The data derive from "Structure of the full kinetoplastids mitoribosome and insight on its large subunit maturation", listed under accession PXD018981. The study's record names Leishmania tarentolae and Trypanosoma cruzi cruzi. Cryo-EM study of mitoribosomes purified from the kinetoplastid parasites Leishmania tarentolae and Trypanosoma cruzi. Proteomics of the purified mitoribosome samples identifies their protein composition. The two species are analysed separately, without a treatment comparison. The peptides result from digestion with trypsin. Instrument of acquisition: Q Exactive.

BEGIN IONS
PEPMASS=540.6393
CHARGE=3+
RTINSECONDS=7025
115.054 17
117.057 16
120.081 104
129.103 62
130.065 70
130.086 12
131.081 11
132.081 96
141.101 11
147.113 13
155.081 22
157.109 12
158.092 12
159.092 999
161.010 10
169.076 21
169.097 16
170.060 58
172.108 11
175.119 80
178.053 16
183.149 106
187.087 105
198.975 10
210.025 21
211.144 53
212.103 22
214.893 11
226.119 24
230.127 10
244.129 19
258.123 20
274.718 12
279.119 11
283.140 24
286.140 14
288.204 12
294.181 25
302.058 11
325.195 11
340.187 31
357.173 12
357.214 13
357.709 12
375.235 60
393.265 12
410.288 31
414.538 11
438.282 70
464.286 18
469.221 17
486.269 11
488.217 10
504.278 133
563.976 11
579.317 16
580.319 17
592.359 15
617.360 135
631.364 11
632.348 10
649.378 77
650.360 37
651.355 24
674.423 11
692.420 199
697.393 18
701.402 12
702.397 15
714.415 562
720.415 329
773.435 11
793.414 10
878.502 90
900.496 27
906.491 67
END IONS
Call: RPAIPGGAWPLESLR 99%
Modifications: none
Formula: C74H118N22O19
Calculated mass: 1618.8944 Da
Precursor error: +1.1 ppm
Bonds covered: 11 of 14
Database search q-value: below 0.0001
Source protein: Large ribosomal subunit protein uL29m (LtaPh_0402500, A0A640K7U3)
Position in protein: 26-40
Protein's organism: Leishmania tarentolae
Peak identities: 141.10 is int PA-CO, 155.08 is int PG, 157.11 is y1-H2O, 158.09 is y1-NH3, 159.09 is imm(W), 169.10 is int PA, 175.12 is y1, 183.15 is int IP-CO, 211.14 is int IP, 212.10 is int PGG, 230.13 is int AW-CO, 244.13 is y4-NH3++, 258.12 is int AW, 283.14 is int PGGA, 288.20 is y2, 325.20 is b3, 340.19 is int PLE, 357.71 is y6++, 375.24 is y3, 410.29 is a4, 438.28 is b4, 469.22 is int PGGAW, 486.27 is y8++, 504.28 is y4, 592.36 is b6, 617.36 is y5, 631.36 is b7-H2O, 632.35 is b7-NH3, 649.38 is b7, 692.42 is a8, 697.39 is y6-NH3, 714.42 is y6, 720.42 is b8, 878.50 is a9, 900.50 is y7, 906.49 is b9